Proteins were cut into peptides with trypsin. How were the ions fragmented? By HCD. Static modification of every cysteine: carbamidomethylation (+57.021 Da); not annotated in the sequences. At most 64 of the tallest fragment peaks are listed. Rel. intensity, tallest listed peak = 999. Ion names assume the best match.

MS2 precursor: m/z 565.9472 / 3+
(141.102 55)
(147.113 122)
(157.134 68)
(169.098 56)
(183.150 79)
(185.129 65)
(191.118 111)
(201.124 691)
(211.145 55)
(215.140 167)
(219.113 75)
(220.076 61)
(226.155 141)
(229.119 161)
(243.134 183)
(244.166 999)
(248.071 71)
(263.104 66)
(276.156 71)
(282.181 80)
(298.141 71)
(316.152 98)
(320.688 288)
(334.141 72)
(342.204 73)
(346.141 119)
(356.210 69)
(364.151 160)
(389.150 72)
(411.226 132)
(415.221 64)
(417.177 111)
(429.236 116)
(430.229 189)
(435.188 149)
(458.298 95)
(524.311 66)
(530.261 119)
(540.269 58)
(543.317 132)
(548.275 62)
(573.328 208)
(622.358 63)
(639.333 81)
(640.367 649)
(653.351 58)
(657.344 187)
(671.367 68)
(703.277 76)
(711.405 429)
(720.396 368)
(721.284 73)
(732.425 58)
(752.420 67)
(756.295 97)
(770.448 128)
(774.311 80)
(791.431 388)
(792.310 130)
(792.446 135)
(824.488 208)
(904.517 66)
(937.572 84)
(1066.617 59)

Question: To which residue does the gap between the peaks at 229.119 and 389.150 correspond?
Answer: The interval measures 160.031 and matches cysteine (C) with carbamidomethylation, residue mass 160.031.

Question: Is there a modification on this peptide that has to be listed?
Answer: No reportable modification.

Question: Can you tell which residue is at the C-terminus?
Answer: Lysine [K].

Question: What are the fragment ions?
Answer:
- 147.11: y1
- 244.17: y2
- 458.30: y4
- 573.33: y5
- 720.40: y6
- 791.43: y7
- 904.52: y8
- 229.12: b2
- 389.15: b3
- 721.28: b7
- 226.16: y2-H2O
- 703.28: b7-H2O
- 774.31: b8-H2O
- 201.12: a2
- 334.14: int. AFD
- 346.14: int. FDT-H2O
- 364.15: int. FDT
- 435.19: int. AFDT

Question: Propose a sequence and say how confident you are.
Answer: DICSSTGALAFDTIPK (99%)

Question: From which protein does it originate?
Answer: Dihydrolipoyl dehydrogenase (AZI87_10350, A0A162H3A7, Bdellovibrio bacteriovorus), residues 160 to 175; number of other genes with the same peptide: 2.

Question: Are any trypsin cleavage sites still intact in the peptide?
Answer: No, none.

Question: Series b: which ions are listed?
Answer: b2, b3 and b7.

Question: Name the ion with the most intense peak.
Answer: The m/z 244.166 peak is y2, meaning the last 2 residues (PK), charge 1+.